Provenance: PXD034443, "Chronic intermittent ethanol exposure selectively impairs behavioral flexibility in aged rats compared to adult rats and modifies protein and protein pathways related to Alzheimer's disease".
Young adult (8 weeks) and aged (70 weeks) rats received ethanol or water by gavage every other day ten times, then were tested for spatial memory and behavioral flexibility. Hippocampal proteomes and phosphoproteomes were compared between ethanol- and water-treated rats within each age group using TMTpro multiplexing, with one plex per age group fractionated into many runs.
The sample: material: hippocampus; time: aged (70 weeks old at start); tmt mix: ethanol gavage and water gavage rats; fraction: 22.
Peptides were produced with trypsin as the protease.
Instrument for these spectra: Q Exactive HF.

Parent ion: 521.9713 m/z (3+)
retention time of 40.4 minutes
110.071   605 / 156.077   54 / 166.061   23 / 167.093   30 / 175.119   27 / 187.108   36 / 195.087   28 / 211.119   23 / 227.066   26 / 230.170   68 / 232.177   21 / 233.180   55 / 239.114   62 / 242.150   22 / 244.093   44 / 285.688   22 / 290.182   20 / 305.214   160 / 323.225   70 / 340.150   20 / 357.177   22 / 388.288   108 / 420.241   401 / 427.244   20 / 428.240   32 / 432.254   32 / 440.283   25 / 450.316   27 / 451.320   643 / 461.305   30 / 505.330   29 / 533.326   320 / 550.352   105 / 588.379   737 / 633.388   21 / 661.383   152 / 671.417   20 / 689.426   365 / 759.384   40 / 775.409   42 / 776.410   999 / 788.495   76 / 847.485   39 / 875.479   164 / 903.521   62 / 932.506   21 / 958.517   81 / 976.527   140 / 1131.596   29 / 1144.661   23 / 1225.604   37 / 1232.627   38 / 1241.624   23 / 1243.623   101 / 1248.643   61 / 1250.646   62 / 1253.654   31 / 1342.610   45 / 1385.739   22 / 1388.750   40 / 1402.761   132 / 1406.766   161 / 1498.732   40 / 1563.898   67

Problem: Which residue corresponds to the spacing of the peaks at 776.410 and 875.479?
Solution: Spacing 99.069 -> valine (V), residue mass 99.068.

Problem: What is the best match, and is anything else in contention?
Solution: (tmtpro)-DLQDVTHK(tmtpro) - 99%

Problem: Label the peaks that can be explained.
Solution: imm H at 110.071; int. TH-28 at 211.119; int. TH at 239.114; int. LQ at 242.150; int. QD at 244.093; intact tag at 305.214; int. LQD at 357.177; b1 at 420.241; y1 at 451.320; a2 at 505.330; b2 at 533.326; y2 at 588.379; a3 at 633.388; b3 at 661.383; y3-18 at 671.417; y3 at 689.426; b4-17 at 759.384; b4 at 776.410; y4 at 788.495; a5 at 847.485; b5 at 875.479; y5 at 903.521; b6-18 at 958.517; b6 at 976.527; y7 at 1144.661; precursor at 1563.898

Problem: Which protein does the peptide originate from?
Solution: DOP1 leucine zipper like protein A (Dop1a, D4A0Y2), residues 1953 to 1960.

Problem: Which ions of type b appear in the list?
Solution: b1, b2, b3, b4, b5 and b6.

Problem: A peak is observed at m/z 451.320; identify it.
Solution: The peak at m/z 451.320 comes from y1, that is, the last residue (K), charge 1+.

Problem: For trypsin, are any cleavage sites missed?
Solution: There are none.